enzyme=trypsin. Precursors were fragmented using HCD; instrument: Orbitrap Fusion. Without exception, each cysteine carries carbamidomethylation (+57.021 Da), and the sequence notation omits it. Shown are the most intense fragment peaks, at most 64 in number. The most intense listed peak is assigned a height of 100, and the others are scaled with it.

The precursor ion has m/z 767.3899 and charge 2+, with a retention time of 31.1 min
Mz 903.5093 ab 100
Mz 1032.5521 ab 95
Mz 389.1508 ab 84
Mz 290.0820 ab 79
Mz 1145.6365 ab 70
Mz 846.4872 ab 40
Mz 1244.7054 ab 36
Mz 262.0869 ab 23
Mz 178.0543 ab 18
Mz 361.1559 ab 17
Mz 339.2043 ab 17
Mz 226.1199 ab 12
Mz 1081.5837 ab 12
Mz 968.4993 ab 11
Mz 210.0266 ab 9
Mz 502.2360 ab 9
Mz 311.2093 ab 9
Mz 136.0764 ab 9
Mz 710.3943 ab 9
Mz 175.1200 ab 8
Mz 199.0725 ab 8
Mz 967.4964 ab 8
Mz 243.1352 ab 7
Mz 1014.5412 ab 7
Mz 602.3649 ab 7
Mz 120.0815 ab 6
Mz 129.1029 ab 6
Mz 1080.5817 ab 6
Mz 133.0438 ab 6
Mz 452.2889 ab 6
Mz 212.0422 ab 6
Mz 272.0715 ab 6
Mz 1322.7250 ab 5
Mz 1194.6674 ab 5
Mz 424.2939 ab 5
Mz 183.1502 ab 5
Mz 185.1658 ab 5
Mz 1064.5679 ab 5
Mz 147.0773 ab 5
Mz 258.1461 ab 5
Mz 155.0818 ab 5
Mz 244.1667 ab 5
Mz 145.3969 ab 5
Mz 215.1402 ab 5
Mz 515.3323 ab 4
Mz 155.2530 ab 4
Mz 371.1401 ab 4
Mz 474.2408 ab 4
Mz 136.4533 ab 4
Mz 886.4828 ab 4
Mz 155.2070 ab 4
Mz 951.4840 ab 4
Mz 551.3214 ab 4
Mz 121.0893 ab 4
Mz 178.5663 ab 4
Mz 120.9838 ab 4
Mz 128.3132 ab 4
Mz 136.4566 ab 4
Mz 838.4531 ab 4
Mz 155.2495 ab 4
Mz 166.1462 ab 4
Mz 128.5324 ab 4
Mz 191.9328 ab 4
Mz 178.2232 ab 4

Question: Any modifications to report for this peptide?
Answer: No, nothing to report.

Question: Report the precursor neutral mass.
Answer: The neutral mass is 1532.765 Da, from (m/z − 1.00728) × 2.

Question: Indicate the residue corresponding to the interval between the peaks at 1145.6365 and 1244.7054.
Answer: The residue mass of valine (V) is 99.0684, which matches the gap of 99.0689.

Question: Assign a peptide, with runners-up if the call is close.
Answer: CEVIEGPFSNLLR - almost certain, 99%

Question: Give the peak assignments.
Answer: 120.0815 [F immonium] | 133.0438 [a1] | 155.0818 [internal-GP] | 175.1200 [y1] | 215.1402 [internal-IE-CO] | 243.1352 [internal-IE] | 262.0869 [a2] | 272.0715 [b2-H2O] | 290.0820 [b2] | 361.1559 [a3] | 371.1401 [b3-H2O] | 389.1508 [b3] | 474.2408 [a4] | 502.2360 [b4] | 515.3323 [y4] | 602.3649 [y5] | 846.4872 [y7] | 886.4828 [y8-NH3] | 903.5093 [y8] | 1014.5412 [y9-H2O] | 1032.5521 [y9] | 1145.6365 [y10] | 1244.7054 [y11]